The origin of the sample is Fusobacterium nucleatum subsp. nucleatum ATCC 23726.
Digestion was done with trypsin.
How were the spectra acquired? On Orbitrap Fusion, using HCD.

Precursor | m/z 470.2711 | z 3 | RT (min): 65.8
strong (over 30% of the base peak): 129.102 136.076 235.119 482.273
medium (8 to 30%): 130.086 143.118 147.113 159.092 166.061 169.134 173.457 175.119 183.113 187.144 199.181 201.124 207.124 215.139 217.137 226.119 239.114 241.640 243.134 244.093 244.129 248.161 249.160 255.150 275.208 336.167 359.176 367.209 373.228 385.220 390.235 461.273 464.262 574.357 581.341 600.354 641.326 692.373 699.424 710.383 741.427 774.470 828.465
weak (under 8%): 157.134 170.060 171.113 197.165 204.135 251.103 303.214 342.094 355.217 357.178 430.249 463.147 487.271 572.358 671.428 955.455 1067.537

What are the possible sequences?
KLMLGGVEVPHTK 0.99

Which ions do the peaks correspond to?
y4 (482.273); y1-H2O (129.102); b6 (600.354); y3 (385.220); y4-H2O (464.262); y2 (248.161); y1 (147.113); b7 (699.424); y3-H2O (367.209); b8 (828.465); int PHT (336.167); y6 (710.383); y4++ (241.640); int MLGG (359.176); y6-H2O (692.373); y5 (581.341); b3 (373.228); y1-NH3 (130.086); a7 (671.428); b3-H2O (355.217); a6 (572.358)
Probable second peptide in the scan: LEDDYSILADKK (3+, m/z 470.58): b2 (243.134); y2 (275.208); y3 (390.235); y4 (461.273); y5 (574.357); y7 (774.470)